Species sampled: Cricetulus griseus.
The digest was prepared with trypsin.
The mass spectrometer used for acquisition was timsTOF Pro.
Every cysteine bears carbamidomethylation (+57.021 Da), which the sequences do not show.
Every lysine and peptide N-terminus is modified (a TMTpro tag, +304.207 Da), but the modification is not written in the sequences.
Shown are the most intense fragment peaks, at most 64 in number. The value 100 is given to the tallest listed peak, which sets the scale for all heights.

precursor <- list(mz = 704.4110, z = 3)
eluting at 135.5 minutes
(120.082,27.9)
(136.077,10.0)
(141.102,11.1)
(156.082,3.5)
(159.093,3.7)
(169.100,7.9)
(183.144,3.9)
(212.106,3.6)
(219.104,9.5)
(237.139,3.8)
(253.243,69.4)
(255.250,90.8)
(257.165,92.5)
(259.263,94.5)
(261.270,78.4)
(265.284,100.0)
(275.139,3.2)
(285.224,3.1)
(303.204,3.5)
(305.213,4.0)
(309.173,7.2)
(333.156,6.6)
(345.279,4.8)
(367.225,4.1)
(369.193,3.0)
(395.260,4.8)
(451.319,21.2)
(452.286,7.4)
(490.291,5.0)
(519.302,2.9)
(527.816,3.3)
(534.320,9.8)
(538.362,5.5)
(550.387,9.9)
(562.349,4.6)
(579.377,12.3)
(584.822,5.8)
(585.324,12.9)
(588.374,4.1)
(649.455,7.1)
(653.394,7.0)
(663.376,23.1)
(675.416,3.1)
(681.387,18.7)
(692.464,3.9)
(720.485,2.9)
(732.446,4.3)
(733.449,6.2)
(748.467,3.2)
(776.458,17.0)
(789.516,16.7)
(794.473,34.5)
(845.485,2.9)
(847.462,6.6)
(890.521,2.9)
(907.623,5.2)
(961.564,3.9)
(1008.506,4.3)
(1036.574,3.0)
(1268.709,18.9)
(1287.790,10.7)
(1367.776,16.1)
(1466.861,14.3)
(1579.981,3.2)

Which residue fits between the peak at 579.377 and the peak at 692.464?
The gap comes to 113.087. The residue that fits is leucine or isoleucine (L/I), residue mass 113.084.

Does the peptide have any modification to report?
No, there is none to report.

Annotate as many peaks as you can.
120.082 [Imm-F]; 305.213 [tag ion]; 395.260 [y4^2+]; 451.319 [y1]; 534.320 [b2]; 562.349 [y2-NH3]; 579.377 [y2]; 653.394 [a3]; 663.376 [b3-H2O]; 681.387 [b3]; 692.464 [y3]; 776.458 [b4-H2O]; 789.516 [y4]; 794.473 [b4]; 1036.574 [y6]

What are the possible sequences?
QTFLPALSCPLQK
Match probability: 99%

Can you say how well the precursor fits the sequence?
With a calculated m/z of 704.4108, the error comes to +0.3 ppm.

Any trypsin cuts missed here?
No missed sites.